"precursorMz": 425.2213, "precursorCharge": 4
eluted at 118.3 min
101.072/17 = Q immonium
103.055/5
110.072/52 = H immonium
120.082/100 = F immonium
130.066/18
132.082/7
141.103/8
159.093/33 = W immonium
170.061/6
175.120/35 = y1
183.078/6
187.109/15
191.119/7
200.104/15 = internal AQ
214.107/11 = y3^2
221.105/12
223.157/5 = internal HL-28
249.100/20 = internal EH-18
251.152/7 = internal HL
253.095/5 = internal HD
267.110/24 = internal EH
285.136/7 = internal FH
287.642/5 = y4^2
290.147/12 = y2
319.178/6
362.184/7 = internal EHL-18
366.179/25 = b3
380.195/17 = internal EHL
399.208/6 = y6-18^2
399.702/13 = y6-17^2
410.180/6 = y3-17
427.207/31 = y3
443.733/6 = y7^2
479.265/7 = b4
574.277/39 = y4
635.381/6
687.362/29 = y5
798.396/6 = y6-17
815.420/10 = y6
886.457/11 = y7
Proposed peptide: VEHLWFAQLFHDR
Certainty: near certain
Competing matches: none
Molecular formula: C81H112N22O19 | Calculated mass: 1696.8474 Da | Cleavages seen: 9 of 12 | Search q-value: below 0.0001 | Protein's organism: Candida albicans

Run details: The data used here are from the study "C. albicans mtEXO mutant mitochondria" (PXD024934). In terms of species, the sample is from Candida albicans. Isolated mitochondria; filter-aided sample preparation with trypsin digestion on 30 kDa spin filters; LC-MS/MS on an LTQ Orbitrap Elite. Recorded for this sample: material: isolated mitochondria; extract: FASP trypsin digest. Digest: trypsin. Instrument used: LTQ Orbitrap Elite. Fragmentation used: HCD.